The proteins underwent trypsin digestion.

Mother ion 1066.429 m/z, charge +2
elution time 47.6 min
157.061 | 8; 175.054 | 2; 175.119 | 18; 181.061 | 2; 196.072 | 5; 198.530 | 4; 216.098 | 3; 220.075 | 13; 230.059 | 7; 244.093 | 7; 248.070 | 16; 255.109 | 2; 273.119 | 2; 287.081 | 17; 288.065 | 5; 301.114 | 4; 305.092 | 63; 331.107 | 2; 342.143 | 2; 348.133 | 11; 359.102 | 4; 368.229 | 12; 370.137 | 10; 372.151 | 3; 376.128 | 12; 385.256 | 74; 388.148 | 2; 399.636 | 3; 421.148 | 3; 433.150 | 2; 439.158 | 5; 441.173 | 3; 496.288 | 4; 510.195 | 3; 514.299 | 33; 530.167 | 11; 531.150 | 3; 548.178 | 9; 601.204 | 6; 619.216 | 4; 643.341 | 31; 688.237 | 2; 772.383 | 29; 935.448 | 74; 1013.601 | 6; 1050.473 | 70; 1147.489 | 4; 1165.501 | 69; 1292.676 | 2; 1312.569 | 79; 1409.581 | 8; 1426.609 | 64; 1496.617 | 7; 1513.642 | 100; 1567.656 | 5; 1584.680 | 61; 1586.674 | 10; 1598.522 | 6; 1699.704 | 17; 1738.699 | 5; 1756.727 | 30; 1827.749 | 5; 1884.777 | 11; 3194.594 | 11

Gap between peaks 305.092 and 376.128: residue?
The spacing comes out at 71.036. That corresponds to alanine (A), residue mass 71.037.

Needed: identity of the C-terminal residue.
R, arginine.

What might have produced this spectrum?
C[Carbamidomethyl]SGAGDASNFDDYEEEPLR
Conf.: confident, 99%

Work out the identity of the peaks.
175.119 → y_1
385.256 → y_3
514.299 → y_4
643.341 → y_5
772.383 → y_6
935.448 → y_7
1050.473 → y_8
1165.501 → y_9
1312.569 → y_10
1426.609 → y_11
1513.642 → y_12
1584.680 → y_13
1699.704 → y_14
1756.727 → y_15
1884.777 → y_17
248.070 → b_2
305.092 → b_3
376.128 → b_4
433.150 → b_5
548.178 → b_6
619.216 → b_7
368.229 → y_3-NH3
496.288 → y_4-H2O
1147.489 → y_9-H2O
1409.581 → y_11-NH3
1496.617 → y_12-NH3
1567.656 → y_13-NH3
230.059 → b_2-H2O
287.081 → b_3-H2O
530.167 → b_6-H2O
601.204 → b_7-H2O
688.237 → b_8-H2O
220.075 → a_2
348.133 → a_4
216.098 → internal SGA
244.093 → internal AGD
255.109 → internal ASN-H2O
273.119 → internal ASN
301.114 → internal GAGD
388.148 → internal DASN

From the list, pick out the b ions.
b2, b3, b4, b5, b6 and b7.